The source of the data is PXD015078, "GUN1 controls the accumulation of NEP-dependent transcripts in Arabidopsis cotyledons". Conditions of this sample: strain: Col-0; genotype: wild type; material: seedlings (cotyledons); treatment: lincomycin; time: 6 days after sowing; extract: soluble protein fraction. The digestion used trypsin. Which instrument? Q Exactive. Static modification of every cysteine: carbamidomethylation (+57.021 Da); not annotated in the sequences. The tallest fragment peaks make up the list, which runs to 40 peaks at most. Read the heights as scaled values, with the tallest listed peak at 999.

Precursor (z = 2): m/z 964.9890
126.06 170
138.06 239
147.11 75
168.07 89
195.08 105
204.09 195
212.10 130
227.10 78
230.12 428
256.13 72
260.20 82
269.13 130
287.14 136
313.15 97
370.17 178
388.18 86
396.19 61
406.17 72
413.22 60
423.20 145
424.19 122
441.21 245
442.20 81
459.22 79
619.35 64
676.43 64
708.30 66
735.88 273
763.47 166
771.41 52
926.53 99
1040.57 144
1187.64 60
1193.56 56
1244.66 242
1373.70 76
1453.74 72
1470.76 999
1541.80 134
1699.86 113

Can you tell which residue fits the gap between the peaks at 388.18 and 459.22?
Observed 71.04, residue mass 71.04, matched to alanine (A).

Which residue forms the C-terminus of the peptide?
Residue: lysine (K).

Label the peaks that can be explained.
147.11 → y1
260.20 → y2
676.43 → y6
763.47 → y7
926.53 → y8
1040.57 → y9
1187.64 → y10
1244.66 → y11
1373.70 → y12
1470.76 → y13
735.88 → y13²⁺
1541.80 → y14
771.41 → y14²⁺
1699.86 → y16
230.12 → b2
287.14 → b3
388.18 → b4
459.22 → b5
1453.74 → y13-NH3
212.10 → b2-H2O
269.13 → b3-H2O
370.17 → b4-H2O
441.21 → b5-H2O
227.10 → int(PE)
708.30 → int(PEGFNY)

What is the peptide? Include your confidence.
TQGTAPEGFNYSTTTLLK
Assignment confidence: 99%

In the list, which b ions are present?
b2, b3, b4 and b5.